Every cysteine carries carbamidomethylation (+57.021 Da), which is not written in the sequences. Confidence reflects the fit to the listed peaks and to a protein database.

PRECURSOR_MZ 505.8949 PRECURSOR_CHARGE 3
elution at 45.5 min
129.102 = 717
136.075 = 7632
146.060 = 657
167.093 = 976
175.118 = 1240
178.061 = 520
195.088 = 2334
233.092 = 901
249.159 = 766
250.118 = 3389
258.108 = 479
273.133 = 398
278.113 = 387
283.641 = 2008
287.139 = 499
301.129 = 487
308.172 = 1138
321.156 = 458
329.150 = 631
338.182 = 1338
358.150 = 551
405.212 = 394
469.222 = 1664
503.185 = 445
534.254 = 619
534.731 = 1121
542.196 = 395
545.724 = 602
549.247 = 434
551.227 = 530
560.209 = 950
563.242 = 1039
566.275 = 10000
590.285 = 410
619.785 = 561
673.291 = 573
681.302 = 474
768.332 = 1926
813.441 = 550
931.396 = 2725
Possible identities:
#1 NYLGHYSDPMYR	99%
PTMs: none
Precursor mass error: +1.1 ppm
Intensity explained: 81%
Cleavages seen: 10 of 11
Taxon: Homo sapiens
Precursor neutral mass: 1514.663 Da
Order not fixed by the main ion series: N1-Y2
Ion assignments: 566.275 y4 | 136.075 immonium Y | 250.118 a2 | 931.396 y7 | 195.088 int GH | 283.641 y4^2 | 768.332 y6 | 469.222 y3 | 338.182 y2 | 175.118 y1 | 308.172 int LGH | 534.731 y8^2 | 563.242 y9^2 | 167.093 int GH-CO | 619.785 y10^2 | 358.150 int GHY | 301.129 int HY | 681.302 y5 | 321.156 y2-NH3 | 503.185 int HYSD | 549.247 y4-NH3 | 273.133 int HY-CO | 278.113 b2

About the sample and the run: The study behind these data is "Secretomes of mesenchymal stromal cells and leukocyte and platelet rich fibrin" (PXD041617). In terms of species, the sample is from Homo sapiens. Sample conditions: material: L-PRF conditioned medium; extract: conditioned medium, 3 kDa ultrafiltration. Proteolysis was carried out with trypsin. The mass spectrometer used was LTQ Orbitrap Elite, with HCD as the fragmentation method.